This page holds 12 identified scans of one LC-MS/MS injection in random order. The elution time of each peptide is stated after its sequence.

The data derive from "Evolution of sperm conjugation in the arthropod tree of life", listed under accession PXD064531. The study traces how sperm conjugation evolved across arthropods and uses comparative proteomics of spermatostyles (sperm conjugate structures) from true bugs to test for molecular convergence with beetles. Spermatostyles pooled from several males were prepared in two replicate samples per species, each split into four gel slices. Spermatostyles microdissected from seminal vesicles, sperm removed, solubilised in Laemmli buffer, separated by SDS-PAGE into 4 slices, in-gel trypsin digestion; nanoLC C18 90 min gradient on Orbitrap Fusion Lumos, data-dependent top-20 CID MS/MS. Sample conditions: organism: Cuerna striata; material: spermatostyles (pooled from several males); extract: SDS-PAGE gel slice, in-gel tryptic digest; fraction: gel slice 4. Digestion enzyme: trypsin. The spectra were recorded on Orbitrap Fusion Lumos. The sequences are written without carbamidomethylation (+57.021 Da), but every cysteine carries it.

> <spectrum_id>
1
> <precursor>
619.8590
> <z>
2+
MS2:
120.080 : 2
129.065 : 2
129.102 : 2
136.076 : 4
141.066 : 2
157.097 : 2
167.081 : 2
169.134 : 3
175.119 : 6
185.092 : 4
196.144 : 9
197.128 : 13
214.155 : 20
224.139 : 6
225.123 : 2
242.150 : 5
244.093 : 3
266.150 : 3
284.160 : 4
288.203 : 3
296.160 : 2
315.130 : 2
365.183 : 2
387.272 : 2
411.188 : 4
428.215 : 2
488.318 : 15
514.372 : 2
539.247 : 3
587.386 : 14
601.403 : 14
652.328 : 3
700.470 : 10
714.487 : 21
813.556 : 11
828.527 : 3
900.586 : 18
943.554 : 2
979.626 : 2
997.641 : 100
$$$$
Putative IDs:
#1 [-17.0265]-QLADQLVTVLR (confidence 99%)
Matched peaks: 175.119 is y1 | 197.128 is a2 | 225.123 is b2 | 288.203 is y2 | 296.160 is b3 | 315.130 is int ADQ | 387.272 is y3 | 411.188 is b4 | 428.215 is int LADQ | 488.318 is y4 | 539.247 is b5 | 587.386 is y5 | 652.328 is b6 | 700.470 is y6 | 828.527 is y7 | 943.554 is y8
Probable second peptide in the scan: QLPSVISLLIR (2+), giving 242.150 is b2 | 514.372 is y4 | 601.403 is y5 | 714.487 is y6 | 813.556 is y7 | 900.586 is y8 | 997.641 is y9
tR = 110.0 min

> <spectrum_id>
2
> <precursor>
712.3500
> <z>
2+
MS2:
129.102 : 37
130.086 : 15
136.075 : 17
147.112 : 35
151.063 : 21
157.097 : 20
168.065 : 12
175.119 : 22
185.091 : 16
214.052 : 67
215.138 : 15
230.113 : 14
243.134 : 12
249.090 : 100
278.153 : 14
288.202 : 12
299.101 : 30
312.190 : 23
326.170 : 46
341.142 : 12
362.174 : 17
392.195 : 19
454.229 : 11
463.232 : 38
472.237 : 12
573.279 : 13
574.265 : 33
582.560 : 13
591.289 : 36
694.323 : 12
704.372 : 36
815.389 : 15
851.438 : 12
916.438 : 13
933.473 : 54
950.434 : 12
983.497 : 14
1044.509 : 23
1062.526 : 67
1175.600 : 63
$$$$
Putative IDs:
#1 TM[+15.9949]IETQIQANMK (confidence 99%)
Matched peaks: 129.102 is y1-H2O | 130.086 is y1-NH3 | 147.112 is y1 | 185.091 is b2-CH4SO | 215.138 is int IE-CO | 230.113 is int TQ | 243.134 is int IE | 249.090 is b2 | 278.153 is y2 | 362.174 is b3 | 392.195 is y3 | 463.232 is y4 | 472.237 is int IETQ | 591.289 is y5 | 704.372 is y6 | 815.389 is b7-H2O | 933.473 is y8 | 1044.509 is y9-H2O | 1062.526 is y9 | 1175.600 is y10
tR = 57.1 min

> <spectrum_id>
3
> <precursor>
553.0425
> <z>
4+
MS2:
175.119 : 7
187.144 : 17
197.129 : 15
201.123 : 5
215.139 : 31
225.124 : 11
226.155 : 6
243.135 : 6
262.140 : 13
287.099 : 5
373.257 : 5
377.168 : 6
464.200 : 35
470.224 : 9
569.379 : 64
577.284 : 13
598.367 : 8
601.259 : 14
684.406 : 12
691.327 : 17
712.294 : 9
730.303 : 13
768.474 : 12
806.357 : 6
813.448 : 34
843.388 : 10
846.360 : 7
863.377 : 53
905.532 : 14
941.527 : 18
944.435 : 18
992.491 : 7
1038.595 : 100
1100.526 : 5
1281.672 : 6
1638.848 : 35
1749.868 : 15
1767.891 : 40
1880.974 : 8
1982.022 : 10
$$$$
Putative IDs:
#1 AGVTLEGGKDQDPKEDPVVVR (confidence 99%)
Matched peaks: 175.119 is y1 | 187.144 is int TL-CO | 197.129 is int PV | 201.123 is int VT | 215.139 is int TL | 226.155 is int PK | 373.257 is y3 | 470.224 is int DPKE | 569.379 is y5 | 577.284 is b12-H2O(2+) | 684.406 is y6 | 813.448 is b9 | 1038.595 is y9 | 1281.672 is y11 | 1638.848 is y15 | 1749.868 is y16-H2O | 1767.891 is y16 | 1880.974 is y17 | 1982.022 is y18
Probable second peptide in the scan: ELGDNISDDK (2+), giving 243.135 is b2 | 262.140 is y2 | 377.168 is y3 | 464.200 is y4 | 691.327 is y6 | 806.357 is y7 | 863.377 is y8
tR = 52.5 min

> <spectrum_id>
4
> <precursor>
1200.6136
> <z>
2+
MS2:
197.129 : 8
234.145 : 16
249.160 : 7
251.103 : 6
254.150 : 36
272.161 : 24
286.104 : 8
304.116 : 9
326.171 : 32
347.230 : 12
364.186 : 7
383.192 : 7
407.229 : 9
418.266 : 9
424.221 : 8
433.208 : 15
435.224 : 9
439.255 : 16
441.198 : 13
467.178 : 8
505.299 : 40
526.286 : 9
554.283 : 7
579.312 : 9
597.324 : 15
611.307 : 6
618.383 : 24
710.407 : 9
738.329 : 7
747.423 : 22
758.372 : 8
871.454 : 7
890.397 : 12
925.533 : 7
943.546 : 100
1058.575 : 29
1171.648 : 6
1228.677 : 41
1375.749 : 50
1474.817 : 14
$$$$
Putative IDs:
#1 ASLYSTDSTVFGLDPVEISALSK (confidence 99%)
Matched peaks: 197.129 is int PV | 234.145 is y2 | 251.103 is int YS | 254.150 is b3-H2O | 272.161 is b3 | 286.104 is int STD-H2O | 304.116 is int STD | 326.171 is int LDP | 347.230 is y3 | 364.186 is int SLY | 383.192 is int GLDP | 407.229 is a4 | 418.266 is y4 | 433.208 is int FGLD | 435.224 is b4 | 439.255 is int PVEI | 441.198 is int DPVE | 467.178 is int YSTD | 505.299 is y5 | 526.286 is int PVEIS | 597.324 is int PVEISA | 618.383 is y6 | 738.329 is b7 | 747.423 is y7 | 925.533 is y9-H2O | 943.546 is y9 | 1058.575 is y10 | 1171.648 is y11 | 1228.677 is y12 | 1375.749 is y13 | 1474.817 is y14
tR = 109.8 min

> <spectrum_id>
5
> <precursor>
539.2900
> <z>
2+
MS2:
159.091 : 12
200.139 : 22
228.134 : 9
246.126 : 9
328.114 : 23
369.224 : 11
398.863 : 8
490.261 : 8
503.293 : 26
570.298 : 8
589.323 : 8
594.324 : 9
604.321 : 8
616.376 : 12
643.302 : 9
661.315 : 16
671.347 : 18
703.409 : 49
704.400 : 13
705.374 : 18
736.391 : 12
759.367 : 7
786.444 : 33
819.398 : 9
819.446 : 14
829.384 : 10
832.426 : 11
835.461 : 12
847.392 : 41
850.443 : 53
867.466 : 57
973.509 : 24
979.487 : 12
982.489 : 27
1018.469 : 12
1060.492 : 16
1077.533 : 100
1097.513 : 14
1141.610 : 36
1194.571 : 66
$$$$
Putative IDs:
#1 NLM[+15.9949]SITLNR (confidence 99%)
Matched peaks: 200.139 is a2 | 228.134 is b2 | 503.293 is y4 | 616.376 is y5 | 703.409 is y6 | 786.444 is y7-CH4SO | 832.426 is y7-H2O | 850.443 is y7
tR = 57.6 min

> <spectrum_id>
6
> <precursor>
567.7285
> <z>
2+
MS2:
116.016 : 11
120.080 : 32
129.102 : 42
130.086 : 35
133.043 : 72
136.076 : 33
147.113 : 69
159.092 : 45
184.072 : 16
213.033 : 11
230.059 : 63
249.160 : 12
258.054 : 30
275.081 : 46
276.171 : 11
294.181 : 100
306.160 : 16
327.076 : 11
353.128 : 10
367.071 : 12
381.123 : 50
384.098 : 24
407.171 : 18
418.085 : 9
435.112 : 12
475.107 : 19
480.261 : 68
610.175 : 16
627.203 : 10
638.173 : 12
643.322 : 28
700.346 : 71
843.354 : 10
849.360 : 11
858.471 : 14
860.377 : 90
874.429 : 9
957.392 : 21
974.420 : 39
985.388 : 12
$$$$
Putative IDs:
#1 CNCGYWFK (confidence 99%)
Matched peaks: 120.080 is immonium F | 129.102 is y1-H2O | 130.086 is y1-NH3 | 133.043 is a1 | 136.076 is immonium Y | 147.113 is y1 | 159.092 is immonium W | 258.054 is b2-NH3 | 275.081 is b2 | 276.171 is y2-H2O | 294.181 is y2 | 381.123 is int CGY | 407.171 is int GYW | 418.085 is b3-NH3 | 435.112 is b3 | 475.107 is b4-NH3 | 480.261 is y3 | 638.173 is b5-NH3 | 643.322 is y4 | 700.346 is y5 | 843.354 is y6-NH3 | 860.377 is y6 | 957.392 is y7-NH3 | 974.420 is y7
tR = 63.8 min

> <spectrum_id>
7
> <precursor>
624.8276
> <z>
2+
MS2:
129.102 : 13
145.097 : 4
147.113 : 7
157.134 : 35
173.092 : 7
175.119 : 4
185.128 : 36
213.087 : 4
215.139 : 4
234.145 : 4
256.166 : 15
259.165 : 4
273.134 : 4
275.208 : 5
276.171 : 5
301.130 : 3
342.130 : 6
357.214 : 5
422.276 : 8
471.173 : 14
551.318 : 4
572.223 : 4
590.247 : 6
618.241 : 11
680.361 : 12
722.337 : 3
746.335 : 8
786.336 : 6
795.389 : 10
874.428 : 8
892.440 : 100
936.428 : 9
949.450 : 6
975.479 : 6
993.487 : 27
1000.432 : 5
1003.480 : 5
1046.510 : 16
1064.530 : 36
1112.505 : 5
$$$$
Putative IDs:
#1 ALATPDEEFKK (confidence 99%)
Matched peaks: 129.102 is y1-H2O | 145.097 is int AT-CO | 147.113 is y1 | 157.134 is a2 | 173.092 is int AT | 185.128 is b2 | 213.087 is int PD | 256.166 is b3 | 275.208 is y2 | 276.171 is int FK | 342.130 is int PDE | 357.214 is b4 | 422.276 is y3 | 471.173 is int PDEE | 551.318 is y4 | 618.241 is int PDEEF | 680.361 is y5 | 746.335 is int PDEEFK | 795.389 is y6 | 874.428 is y7-H2O | 892.440 is y7 | 975.479 is y8-H2O | 993.487 is y8 | 1046.510 is y9-H2O | 1064.530 is y9
tR = 45.8 min

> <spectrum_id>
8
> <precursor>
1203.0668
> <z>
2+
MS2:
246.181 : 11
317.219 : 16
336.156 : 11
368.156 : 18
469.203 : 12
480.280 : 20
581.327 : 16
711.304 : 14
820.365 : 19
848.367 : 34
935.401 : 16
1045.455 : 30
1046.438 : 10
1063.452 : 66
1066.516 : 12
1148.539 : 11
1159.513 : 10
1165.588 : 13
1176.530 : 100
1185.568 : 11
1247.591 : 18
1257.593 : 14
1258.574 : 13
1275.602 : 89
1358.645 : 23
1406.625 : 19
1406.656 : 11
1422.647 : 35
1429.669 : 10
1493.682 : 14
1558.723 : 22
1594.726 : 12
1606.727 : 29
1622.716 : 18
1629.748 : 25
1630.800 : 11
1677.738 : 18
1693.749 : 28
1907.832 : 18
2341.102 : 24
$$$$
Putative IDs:
#1 TEHTQNHSQIVM[+15.9949]AEAMTYAVK (confidence 85%)
#2 TEHTQNHSQIVMAEAM[+15.9949]TYAVK (confidence 15%)
The peaks do not settle the modification site.
Matched peaks under the best match: 246.181 is y2 | 317.219 is y3 | 336.156 is int TYA | 368.156 is b3 | 469.203 is b4 | 480.280 is y4 | 581.327 is y5 | 711.304 is b6 | 820.365 is a7 | 848.367 is b7 | 935.401 is b8 | 1045.455 is b9-H2O | 1046.438 is b9-NH3 | 1063.452 is b9 | 1066.516 is y10-CH4SO | 1148.539 is a10 | 1159.513 is b10-NH3 | 1165.588 is y11-CH4SO | 1176.530 is b10 | 1257.593 is b11-H2O | 1258.574 is b11-NH3 | 1275.602 is b11 | 1358.645 is b12-CH4SO | 1422.647 is b12 | 1429.669 is b13-CH4SO | 1493.682 is b13 | 1558.723 is b14-CH4SO | 1594.726 is a14 | 1622.716 is b14 | 1629.748 is b15-CH4SO | 1693.749 is b15 | 1907.832 is b17-H2O
tR = 59.6 min

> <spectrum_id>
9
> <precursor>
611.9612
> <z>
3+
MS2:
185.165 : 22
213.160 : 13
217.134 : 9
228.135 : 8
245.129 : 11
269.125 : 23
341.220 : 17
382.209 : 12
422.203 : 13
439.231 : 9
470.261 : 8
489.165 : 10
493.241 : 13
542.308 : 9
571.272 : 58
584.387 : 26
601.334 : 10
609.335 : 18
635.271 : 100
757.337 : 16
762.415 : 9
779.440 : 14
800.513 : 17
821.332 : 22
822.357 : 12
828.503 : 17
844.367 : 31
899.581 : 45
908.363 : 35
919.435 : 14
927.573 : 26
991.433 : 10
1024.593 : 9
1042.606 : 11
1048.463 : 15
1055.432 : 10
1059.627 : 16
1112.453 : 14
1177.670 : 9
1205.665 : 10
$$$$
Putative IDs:
#1 IVQPGNLGFSGEPM[+15.9949]EDK (confidence 99%)
Matched peaks: 185.165 is a2 | 213.160 is b2 | 269.125 is int PGN | 341.220 is b3 | 382.209 is int VQPG | 439.231 is int PGNLG | 489.165 is int PM[+15.9949]ED | 571.272 is y5-CH4SO | 609.335 is b6 | 635.271 is y5 | 757.337 is y7-CH4SO | 762.415 is b8-NH3 | 779.440 is b8 | 821.332 is y7 | 844.367 is y8-CH4SO | 908.363 is y8 | 991.433 is y9-CH4SO | 1048.463 is y10-CH4SO | 1055.432 is y9 | 1112.453 is y10
tR = 68.7 min

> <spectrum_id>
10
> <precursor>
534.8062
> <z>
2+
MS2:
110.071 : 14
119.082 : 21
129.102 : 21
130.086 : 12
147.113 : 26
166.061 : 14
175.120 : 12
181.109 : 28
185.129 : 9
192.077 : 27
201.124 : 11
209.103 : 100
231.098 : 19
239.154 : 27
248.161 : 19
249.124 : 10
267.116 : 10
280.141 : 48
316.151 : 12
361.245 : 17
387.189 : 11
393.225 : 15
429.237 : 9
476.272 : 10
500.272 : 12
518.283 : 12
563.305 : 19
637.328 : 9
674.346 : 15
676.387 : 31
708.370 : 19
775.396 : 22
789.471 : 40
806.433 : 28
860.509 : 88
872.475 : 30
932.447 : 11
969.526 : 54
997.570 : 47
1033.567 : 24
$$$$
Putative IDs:
#1 AHAILSDLTK (confidence 99%)
Matched peaks: 110.071 is immonium H | 129.102 is y1-H2O | 130.086 is y1-NH3 | 147.113 is y1 | 181.109 is a2 | 185.129 is int AI | 201.124 is int LS | 209.103 is b2 | 248.161 is y2 | 280.141 is b3 | 316.151 is int LSD | 361.245 is y3 | 393.225 is b4 | 429.237 is int ILSD | 476.272 is y4 | 563.305 is y5 | 676.387 is y6 | 708.370 is b7 | 789.471 is y7 | 860.509 is y8 | 997.570 is y9
tR = 54.5 min

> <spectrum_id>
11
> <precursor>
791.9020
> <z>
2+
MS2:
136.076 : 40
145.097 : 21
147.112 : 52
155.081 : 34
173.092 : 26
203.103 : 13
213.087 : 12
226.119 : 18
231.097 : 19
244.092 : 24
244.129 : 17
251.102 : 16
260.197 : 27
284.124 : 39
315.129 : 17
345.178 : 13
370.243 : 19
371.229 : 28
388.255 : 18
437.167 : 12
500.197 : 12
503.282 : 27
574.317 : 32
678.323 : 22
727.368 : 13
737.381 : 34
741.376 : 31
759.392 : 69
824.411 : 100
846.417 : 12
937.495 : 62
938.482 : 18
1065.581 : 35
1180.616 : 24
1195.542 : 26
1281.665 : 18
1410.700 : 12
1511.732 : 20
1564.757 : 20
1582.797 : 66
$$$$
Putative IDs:
#1 ATETDKLSYADQLK (confidence 99%)
Matched peaks: 136.076 is immonium Y | 145.097 is a2 | 147.112 is y1 | 155.081 is b2-H2O | 173.092 is b2 | 203.103 is int TE-CO | 213.087 is int TE-H2O | 231.097 is int TE | 244.092 is int DQ | 244.129 is int DK | 251.102 is int SY | 260.197 is y2 | 284.124 is b3-H2O | 315.129 is int ADQ | 345.178 is int TDK | 370.243 is y3-H2O | 371.229 is y3-NH3 | 388.255 is y3 | 437.167 is int SYAD | 500.197 is b5-H2O | 503.282 is y4 | 574.317 is y5 | 737.381 is y6 | 741.376 is b7-H2O | 759.392 is b7 | 824.411 is y7 | 846.417 is b8 | 937.495 is y8 | 1065.581 is y9 | 1180.616 is y10 | 1195.542 is b11 | 1281.665 is y11 | 1410.700 is y12 | 1582.797 is prec
tR = 52.8 min

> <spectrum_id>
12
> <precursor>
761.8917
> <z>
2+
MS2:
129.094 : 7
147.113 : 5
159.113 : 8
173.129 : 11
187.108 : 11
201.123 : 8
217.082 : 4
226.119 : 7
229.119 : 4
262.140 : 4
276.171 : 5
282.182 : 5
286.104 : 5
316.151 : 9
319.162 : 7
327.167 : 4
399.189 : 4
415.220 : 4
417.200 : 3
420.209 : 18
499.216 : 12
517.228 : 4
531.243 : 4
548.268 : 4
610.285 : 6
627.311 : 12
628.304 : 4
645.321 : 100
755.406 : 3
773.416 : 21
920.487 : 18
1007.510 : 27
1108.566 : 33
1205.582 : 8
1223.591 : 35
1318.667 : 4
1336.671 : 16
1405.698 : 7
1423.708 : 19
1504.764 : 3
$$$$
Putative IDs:
#1 VSLDTSFKPQTGDK (confidence 99%)
Matched peaks: 147.113 is y1 | 159.113 is a2 | 173.129 is int SL-CO | 187.108 is b2 | 201.123 is int SL | 217.082 is int DT | 226.119 is int PQ | 229.119 is int LD | 262.140 is y2 | 276.171 is int FK | 282.182 is b3-H2O | 316.151 is int SLD | 319.162 is y3 | 327.167 is int PQT | 415.220 is b4 | 417.200 is int SLDT | 420.209 is y4 | 499.216 is int PQTGD | 531.243 is y5-NH3 | 548.268 is y5 | 627.311 is y6-H2O | 645.321 is y6 | 755.406 is y7-H2O | 773.416 is y7 | 920.487 is y8 | 1007.510 is y9 | 1108.566 is y10 | 1205.582 is y11-H2O | 1223.591 is y11 | 1318.667 is y12-H2O | 1336.671 is y12 | 1405.698 is y13-H2O | 1423.708 is y13
tR = 53.4 min